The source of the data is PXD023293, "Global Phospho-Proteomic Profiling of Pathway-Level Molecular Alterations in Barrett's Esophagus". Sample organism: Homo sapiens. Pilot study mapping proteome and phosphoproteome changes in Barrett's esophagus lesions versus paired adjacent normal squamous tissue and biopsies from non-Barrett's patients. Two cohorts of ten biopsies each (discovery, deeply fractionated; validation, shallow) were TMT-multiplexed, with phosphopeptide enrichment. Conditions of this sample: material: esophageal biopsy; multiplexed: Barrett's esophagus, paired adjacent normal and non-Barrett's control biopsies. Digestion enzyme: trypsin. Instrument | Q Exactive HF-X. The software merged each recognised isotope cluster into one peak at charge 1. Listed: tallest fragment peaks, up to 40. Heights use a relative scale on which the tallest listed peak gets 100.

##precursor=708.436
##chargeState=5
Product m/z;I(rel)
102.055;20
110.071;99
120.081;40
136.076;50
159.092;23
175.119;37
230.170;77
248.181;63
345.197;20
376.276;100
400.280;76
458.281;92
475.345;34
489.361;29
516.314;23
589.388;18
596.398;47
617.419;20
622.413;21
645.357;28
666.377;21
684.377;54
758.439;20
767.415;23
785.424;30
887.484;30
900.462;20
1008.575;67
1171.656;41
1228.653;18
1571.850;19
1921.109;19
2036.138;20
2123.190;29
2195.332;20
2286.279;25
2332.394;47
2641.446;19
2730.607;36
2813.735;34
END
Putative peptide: (+229.16)-GIPVLVGLLDHPK(+229.16)K(+229.16)EVHLGAC(+57.02)GALK(+229.16)
Reliability: good
Modifications: a TMT 6/10/11-plex tag on the N-terminus, a TMT 6/10/11-plex tag on K13, a TMT 6/10/11-plex tag on K14, carbamidomethylation on C21 and a TMT 6/10/11-plex tag on K25; Elemental formula: C151[13C]16H281N37[15N]4O39S; Backbone bonds with an ion: 8 of 24; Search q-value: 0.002; Species: Homo sapiens; Observed mass: 3537.144 Da; Order not shown by the fragments: G1-I2, P3-V4, L5-V6, G7-D10, P12-C21, G22-A23
Fragment annotation:
immonium E 102.055
immonium H 110.071
whole tag 230.170
y1 376.276
b2 400.280
y2 489.361
b4 596.398
y4 617.419
y14 2195.332
y15 2332.394
y19 2730.607